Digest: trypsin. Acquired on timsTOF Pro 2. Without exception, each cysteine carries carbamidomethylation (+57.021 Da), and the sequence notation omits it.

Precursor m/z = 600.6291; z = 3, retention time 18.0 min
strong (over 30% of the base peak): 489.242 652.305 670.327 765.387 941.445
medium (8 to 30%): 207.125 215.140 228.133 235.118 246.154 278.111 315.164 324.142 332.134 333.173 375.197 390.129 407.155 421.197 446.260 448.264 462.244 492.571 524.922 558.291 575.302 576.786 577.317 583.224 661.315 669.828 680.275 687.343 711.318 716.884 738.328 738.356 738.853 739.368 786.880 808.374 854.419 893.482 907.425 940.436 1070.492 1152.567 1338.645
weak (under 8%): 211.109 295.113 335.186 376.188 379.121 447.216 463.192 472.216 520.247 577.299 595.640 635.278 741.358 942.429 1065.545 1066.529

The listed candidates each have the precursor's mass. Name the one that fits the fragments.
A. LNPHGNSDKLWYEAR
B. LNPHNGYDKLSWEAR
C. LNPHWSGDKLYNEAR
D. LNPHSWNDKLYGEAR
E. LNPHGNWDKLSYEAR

The peptide is LNPHWSGDKLYNEAR (C).

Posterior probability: 99%
Fragment matches:
- y(5), 652.305
- y(6), 765.387
- y(4), 489.242
- y(11)(2+) M+1, 670.327
- y(11)(2+), 669.828
- y(10), 1152.567
- int. PH, 235.118
- y(13)(2+), 786.880
- b(2), 228.133
- y(12)(2+) M+1, 738.853
- y(11), 1338.645
- y(10)(2+), 576.786
- y(12)(3+), 492.571
- y(12)(2+), 738.356
- int. PHWSGD, 680.275
- y(7), 893.482
- y(11)-NH3(2+), 661.315
- int. PH-CO, 207.125
- y(3), 375.197
- y(13)(3+), 524.922
- int. YN, 278.111
- int. YNE, 407.155
- int. PHW, 421.197
- b(4), 462.244
- y(2), 246.154
- y(4)-NH3, 472.216
- y(5)-NH3, 635.278
- b(2)-NH3, 211.109
- y(9), 1065.545